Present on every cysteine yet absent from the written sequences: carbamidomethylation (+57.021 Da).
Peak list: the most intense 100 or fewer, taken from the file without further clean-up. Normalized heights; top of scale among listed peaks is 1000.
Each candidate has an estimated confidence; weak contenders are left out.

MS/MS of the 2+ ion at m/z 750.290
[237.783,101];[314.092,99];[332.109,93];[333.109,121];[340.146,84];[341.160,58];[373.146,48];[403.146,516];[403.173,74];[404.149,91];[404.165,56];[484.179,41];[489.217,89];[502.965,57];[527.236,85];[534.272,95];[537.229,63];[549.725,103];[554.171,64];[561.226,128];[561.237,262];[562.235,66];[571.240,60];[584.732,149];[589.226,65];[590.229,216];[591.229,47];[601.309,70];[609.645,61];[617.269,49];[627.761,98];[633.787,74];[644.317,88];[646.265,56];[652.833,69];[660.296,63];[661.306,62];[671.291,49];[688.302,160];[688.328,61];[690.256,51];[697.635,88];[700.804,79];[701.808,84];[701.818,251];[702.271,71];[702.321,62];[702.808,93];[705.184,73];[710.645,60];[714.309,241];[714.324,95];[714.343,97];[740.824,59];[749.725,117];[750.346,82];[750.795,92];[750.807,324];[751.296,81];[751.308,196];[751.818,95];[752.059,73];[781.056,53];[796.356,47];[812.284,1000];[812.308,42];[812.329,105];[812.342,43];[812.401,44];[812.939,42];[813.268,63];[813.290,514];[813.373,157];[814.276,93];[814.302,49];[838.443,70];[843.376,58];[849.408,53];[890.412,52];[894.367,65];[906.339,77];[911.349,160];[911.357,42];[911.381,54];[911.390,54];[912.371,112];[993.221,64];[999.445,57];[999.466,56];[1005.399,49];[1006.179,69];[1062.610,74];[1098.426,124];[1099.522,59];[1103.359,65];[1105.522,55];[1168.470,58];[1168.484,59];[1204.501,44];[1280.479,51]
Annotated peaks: 332.109 (b3); 403.146 (b4); 404.149 (b4 isotope); 589.226 (b5); 714.309 (y6-H3PO4); 812.284 (y6); 813.373 (y7-H3PO4); 911.349 (y7); 1168.470 (y9); 1280.479 (y10-NH3)
Likeliest peptide: DSEAWVPDS(+79.97)EER (0.99)
Explained intensity: 24%
Backbone bonds with an ion: 4 of 11
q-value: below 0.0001
From protein: Coiled-coil domain-containing protein 97 (CCDC97, Q96F63)
Location: 267-278
Organism: Homo sapiens
Stretches of unproven order: D1-E3, P7-R12

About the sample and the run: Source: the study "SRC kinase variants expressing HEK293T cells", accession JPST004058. Material from Homo sapiens was analysed. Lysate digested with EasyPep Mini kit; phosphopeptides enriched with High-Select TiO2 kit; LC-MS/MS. The sample: strain: HEK293T; material: cell lysate; extract: TiO2 phosphopeptide enrichment. Cleavage enzyme: trypsin.